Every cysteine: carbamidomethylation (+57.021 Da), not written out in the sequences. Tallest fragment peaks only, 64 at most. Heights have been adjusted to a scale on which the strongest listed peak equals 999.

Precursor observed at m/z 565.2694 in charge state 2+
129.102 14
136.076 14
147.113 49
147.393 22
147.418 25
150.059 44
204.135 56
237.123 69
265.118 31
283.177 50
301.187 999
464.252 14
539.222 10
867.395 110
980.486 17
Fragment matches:
150.059,y1 +M
867.395,b8
980.486,b9 +L
301.187,a3
Interpretation: SQLHQSADLM (0.40)
Neutral mass: 1128.524 Da

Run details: Species in the dataset: Spodoptera frugiperda and Trichoplusia ni. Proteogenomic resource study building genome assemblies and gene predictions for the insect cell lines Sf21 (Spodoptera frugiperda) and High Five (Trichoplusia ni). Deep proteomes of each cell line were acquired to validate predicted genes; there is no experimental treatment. The sample: strain: High Five; material: cells; extract: tryptic peptides, high pH reversed-phase prefractionated; method: MaxQuant Andromeda peak list, HCD FTMS. Protein cleavage by trypsin. Peaks come from MaxQuant's processed lists, in which most multiply charged fragments are given as 1+.